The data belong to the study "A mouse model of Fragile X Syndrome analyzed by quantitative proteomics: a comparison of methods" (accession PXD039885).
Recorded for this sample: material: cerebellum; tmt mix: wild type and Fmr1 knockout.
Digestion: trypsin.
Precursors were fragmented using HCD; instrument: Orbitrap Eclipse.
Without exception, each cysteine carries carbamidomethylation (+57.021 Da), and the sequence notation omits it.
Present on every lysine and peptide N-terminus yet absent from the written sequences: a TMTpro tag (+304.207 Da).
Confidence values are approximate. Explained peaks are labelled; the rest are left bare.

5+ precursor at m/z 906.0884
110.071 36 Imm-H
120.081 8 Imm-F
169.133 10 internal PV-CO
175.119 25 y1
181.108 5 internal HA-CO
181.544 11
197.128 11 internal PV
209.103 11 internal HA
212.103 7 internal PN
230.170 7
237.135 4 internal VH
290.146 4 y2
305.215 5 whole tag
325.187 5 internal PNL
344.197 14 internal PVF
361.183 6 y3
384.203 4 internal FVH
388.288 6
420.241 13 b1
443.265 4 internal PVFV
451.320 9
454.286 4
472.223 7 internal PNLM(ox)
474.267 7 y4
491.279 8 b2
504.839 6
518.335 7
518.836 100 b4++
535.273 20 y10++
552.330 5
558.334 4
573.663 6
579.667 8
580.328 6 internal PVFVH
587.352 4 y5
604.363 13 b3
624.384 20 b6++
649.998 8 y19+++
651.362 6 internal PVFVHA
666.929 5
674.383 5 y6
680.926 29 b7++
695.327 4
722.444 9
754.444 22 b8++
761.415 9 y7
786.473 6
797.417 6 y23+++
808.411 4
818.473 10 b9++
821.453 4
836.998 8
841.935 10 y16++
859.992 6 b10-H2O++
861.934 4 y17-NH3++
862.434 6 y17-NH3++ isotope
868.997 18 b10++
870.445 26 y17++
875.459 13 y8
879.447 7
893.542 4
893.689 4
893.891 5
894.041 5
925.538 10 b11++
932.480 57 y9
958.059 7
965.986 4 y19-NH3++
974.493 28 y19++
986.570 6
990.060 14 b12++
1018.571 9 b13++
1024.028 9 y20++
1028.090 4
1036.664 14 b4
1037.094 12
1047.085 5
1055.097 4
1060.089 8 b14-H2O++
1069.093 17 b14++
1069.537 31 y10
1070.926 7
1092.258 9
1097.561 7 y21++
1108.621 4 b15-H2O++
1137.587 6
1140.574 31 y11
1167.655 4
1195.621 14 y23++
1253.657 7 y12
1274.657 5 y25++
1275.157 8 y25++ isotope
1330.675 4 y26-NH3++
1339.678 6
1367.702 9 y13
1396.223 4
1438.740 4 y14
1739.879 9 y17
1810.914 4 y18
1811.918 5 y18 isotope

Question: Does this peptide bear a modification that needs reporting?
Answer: Yes, the following: oxidation on M8.

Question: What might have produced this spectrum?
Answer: DAIKPNLM(ox)QTLEGTPVFVHAGPFANIAHGNSSIIADR (prob. 0.99)